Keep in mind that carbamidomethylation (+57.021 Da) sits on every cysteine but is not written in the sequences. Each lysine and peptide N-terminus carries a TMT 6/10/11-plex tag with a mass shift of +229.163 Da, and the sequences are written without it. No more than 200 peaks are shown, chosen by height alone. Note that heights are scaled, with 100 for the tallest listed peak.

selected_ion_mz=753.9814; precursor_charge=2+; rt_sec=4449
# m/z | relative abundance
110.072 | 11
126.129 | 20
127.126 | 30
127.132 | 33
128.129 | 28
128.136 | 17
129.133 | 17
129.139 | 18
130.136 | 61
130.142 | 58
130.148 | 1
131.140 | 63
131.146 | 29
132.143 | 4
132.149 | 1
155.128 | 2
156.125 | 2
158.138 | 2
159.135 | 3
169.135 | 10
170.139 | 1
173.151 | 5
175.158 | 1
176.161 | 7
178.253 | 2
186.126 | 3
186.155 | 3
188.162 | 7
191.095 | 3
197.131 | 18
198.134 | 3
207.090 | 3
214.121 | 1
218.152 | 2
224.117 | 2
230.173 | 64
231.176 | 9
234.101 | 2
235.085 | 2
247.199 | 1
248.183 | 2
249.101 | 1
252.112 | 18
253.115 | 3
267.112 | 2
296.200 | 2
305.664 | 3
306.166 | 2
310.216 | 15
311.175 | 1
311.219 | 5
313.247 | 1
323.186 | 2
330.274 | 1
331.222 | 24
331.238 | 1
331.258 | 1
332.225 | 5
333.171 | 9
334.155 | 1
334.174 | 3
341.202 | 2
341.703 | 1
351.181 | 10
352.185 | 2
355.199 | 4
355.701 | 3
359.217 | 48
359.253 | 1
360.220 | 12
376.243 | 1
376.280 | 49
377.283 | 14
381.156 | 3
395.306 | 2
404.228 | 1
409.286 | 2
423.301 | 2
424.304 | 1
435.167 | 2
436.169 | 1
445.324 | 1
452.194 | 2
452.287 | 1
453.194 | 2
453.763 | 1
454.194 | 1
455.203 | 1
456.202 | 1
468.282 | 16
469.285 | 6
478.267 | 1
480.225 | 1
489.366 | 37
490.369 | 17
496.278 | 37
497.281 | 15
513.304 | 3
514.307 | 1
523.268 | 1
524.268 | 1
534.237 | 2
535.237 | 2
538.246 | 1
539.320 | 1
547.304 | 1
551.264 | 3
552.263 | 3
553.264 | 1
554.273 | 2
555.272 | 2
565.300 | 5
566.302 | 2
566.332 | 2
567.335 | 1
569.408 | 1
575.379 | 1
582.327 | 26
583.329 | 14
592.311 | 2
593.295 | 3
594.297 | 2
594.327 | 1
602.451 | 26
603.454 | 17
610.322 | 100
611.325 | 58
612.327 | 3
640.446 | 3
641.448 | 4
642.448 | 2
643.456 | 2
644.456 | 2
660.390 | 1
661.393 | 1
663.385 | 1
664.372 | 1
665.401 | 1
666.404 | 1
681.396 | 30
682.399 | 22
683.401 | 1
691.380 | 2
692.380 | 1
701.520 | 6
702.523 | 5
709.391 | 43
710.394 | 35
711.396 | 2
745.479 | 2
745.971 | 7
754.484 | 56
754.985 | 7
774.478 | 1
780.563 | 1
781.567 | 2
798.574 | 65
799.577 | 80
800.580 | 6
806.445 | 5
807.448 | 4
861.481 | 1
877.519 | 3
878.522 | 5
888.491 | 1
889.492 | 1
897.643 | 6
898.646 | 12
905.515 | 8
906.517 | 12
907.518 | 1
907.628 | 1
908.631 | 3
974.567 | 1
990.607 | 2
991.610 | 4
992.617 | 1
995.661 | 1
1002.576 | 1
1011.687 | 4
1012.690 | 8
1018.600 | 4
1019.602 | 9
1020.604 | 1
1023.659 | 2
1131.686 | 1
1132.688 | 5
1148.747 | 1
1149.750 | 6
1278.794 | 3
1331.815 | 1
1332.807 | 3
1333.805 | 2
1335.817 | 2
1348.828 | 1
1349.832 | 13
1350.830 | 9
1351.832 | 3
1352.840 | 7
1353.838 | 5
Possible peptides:
  EHNVPVIIK, firm
Molecular formula: C64[13C]8H121N15[15N]2O17
Theoretical neutral mass: 1505.9335 Da
Precursor mass error: +9.8 ppm
Share of listed intensity explained: 75%
Cleavages seen: 8 of 8
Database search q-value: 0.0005
From protein: CO dehydrogenase/acetyl-CoA synthase delta subunit, TIM barrel (Dhaf_2796, B8FXA1)
Protein positions: 196-204
Organism: Desulfitobacterium hafniense
Measured neutral mass: 1505.948 Da
Interpreted peaks: 376.280 y1, 489.366 y2, 602.451 y3, 701.520 y4, 798.574 y5, 897.643 y6, 1011.687 y7, 1148.747 y8, 359.217 b1, 496.278 b2, 610.322 b3, 709.391 b4, 355.199 b4++, 806.445 b5, 905.515 b6, 1018.600 b7, 1131.686 b8, 359.253 y1-NH3, 478.267 b2-H2O, 592.311 b3-H2O, 593.295 b3-NH3, 691.380 b4-H2O, 888.491 b6-NH3, 331.222 a1, 468.282 a2, 582.327 a3, 681.396 a4, 877.519 a6, 990.607 a7, 169.135 internal VP-CO, 186.126 internal NV-CO, 197.131 internal VP, 214.121 internal NV, 224.117 internal HN-CO, 252.112 internal HN, 296.200 internal VPV, 310.216 internal PVI, 311.175 internal NVP, 351.181 internal HNV, 409.286 internal VPVI, 423.301 internal PVII, 110.072 imm(H), 230.173 tag ion, 126.129 reporter ion, 127.126 reporter ion, 127.132 reporter ion, 128.129 reporter ion, 128.136 reporter ion, 129.133 reporter ion, 129.139 reporter ion, 130.136 reporter ion, 130.142 reporter ion, 130.148 reporter ion, 131.140 reporter ion, 131.146 reporter ion, 132.143 reporter ion 13C, 132.149 reporter ion 13C, 170.139 internal VP-CO 13C, 198.134 internal VP 13C, 231.176 tag ion 13C, 253.115 internal HN 13C, 311.219 internal PVI 13C, 332.225 a1 13C, 352.185 internal HNV 13C, 355.701 b4++ 13C, 360.220 b1 13C, 377.283 y1 13C, 424.304 internal PVII 13C, 469.285 a2 13C, 490.369 y2 13C, 497.281 b2 13C, 583.329 a3 13C, 594.297 b3-NH3 13C, 603.454 y3 13C, 611.325 b3 13C, 612.327 b3 13C2, 682.399 a4 13C, 683.401 a4 13C2, 692.380 b4-H2O 13C, 702.523 y4 13C, 710.394 b4 13C, 711.396 b4 13C2, 807.448 b5 13C

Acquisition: Organism: Desulfitobacterium hafniense DCB-2. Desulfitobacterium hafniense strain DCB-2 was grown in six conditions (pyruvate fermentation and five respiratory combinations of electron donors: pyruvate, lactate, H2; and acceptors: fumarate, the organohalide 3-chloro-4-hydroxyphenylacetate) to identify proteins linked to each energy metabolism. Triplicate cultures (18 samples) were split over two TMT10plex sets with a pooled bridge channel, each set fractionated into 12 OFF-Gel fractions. Sample conditions: strain: DCB-2; material: cells; extract: OFF-Gel peptide fraction; fraction: 09. The digest was prepared with trypsin. Instrument and fragmentation method: Orbitrap Fusion Lumos, HCD.